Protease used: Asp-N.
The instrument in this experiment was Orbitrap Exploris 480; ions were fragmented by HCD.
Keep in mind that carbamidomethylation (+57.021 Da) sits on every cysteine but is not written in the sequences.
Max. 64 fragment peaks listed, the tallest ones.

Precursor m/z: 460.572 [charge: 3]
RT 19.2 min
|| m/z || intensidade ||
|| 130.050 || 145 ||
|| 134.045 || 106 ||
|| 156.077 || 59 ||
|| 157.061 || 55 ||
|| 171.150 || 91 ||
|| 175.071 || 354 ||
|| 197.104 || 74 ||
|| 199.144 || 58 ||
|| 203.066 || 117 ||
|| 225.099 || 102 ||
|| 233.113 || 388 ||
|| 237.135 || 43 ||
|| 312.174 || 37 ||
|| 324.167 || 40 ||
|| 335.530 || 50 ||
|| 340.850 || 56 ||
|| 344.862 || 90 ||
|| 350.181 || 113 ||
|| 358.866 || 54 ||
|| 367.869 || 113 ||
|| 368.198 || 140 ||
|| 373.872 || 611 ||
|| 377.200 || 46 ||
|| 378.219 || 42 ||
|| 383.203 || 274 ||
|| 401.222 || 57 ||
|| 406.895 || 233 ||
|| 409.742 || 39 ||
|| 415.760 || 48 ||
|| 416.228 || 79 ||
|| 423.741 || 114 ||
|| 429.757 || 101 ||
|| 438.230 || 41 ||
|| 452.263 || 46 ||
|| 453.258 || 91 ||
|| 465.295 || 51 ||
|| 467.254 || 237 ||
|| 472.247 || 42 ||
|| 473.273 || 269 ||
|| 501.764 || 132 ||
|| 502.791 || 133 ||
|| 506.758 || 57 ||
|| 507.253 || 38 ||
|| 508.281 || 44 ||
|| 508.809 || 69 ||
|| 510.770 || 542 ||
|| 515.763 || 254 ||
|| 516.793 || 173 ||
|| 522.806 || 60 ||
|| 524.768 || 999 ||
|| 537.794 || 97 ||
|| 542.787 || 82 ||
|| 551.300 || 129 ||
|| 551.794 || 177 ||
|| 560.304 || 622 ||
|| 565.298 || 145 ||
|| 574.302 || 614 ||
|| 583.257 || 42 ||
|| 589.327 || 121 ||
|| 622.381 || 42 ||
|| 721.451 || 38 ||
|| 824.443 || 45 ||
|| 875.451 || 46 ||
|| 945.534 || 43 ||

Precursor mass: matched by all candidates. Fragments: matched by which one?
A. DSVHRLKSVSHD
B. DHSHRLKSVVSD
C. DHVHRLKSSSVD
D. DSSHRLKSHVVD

D, peptide DSSHRLKSHVVD.

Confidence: almost certain, 99%
Peak labels: y1 134.045; a2 175.071; b2 203.066; y2 233.113; int SHV 324.167; int KSHV 452.263; b9-18^2 515.763; b9^2 524.768; b10-18^2 565.298; b10^2 574.302; b5 583.257; y10^2 589.327; b7 824.443